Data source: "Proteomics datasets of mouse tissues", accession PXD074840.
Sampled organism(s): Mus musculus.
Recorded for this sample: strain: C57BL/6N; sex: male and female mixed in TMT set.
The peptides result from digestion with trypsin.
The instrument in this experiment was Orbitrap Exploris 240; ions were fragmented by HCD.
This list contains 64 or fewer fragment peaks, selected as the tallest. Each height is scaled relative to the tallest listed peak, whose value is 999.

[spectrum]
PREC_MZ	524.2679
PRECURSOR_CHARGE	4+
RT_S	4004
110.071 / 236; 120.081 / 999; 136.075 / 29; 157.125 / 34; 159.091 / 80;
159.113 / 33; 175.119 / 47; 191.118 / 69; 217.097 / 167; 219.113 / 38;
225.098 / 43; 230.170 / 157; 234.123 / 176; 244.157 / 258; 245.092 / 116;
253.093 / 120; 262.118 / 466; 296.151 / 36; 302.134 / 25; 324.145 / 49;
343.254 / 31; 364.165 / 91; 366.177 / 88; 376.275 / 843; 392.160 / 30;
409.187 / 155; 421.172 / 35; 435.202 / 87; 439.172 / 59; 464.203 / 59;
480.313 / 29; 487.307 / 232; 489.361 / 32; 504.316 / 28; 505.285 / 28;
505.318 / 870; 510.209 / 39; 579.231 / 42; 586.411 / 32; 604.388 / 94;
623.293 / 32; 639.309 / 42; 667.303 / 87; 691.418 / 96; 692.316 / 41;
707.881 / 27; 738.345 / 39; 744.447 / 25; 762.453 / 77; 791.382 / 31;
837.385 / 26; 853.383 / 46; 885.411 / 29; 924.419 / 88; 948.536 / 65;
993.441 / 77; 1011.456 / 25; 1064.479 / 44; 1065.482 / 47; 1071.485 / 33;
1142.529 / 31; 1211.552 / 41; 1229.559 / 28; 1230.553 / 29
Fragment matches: 376.275 y1 +K[TMT6plex], 505.318 y2 +E, 604.388 y3 +V, 691.418 y4 +S, 762.453 y5 +A, 948.536 y6 +W, 262.118 b2 +FN, 409.187 b3 +F, 487.307 y2-H2O, 244.157 y2-H2O++, 744.447 y5-H2O, 245.092 b2-NH3, 392.160 b3-NH3, 234.123 a2, 191.118 int FA-CO, 219.113 int FA, 225.098 int DH-CO, 253.093 int DH, 296.151 int HW-CO, 302.134 int SDV, 324.145 int HW, 366.177 int IDH, 421.172 int FASD, 439.172 int DHW, 510.209 int DHWA, 110.071 H immonium, 120.081 F immonium, 159.091 W immonium, 230.170 cleaved tag
Putative peptide: FNFASDVIDHWASVEK[TMT6plex]
Confidence: near certain, 99%
Precursor error: +0.2 ppm
Share of listed intensity explained: 78%
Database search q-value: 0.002
Residues the ladder does not order: F1-N2, A4-H10